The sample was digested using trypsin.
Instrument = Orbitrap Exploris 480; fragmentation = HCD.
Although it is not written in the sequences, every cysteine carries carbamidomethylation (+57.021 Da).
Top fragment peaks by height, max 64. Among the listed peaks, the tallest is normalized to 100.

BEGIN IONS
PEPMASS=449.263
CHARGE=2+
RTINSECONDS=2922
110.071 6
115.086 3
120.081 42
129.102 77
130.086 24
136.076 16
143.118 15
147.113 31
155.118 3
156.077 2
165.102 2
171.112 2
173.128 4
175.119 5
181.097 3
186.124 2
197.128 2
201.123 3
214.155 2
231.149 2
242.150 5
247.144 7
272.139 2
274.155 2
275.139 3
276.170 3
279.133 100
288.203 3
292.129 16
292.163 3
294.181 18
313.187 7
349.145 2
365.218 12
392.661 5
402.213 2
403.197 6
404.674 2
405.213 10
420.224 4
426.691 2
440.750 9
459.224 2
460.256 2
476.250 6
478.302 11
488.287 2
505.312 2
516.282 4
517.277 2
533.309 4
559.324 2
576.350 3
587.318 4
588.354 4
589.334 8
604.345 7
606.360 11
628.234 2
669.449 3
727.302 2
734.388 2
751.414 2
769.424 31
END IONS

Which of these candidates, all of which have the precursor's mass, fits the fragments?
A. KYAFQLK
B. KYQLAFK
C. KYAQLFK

B
b and y ions matched: 5 for A, 11 for B and 7 for C.

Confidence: 0.99
Identified fragments:
129.102	y1-H2O+
120.081	immonium F
769.424	y6+
147.113	y1+
130.086	y1-NH3+
294.181	y2+
292.129	internal-YQ
136.076	immonium Y
365.218	y3+
478.302	y4+
606.360	y5+
405.213	internal-YQL
440.750	precursor-NH3++
589.334	y5-NH3+
604.345	b5+
313.187	internal-QLA
403.197	b3-NH3+
476.250	internal-YQLA
242.150	internal-QL
516.282	b4-NH3+
587.318	b5-NH3+
533.309	b4+
420.224	b3+
276.170	y2-H2O+
292.163	b2+
275.139	b2-NH3+
576.350	a5+
751.414	b6+
460.256	internal-QLAF
505.312	a4+
274.155	b2-H2O+
214.155	internal-QL-CO
734.388	b6-NH3+
402.213	b3-H2O+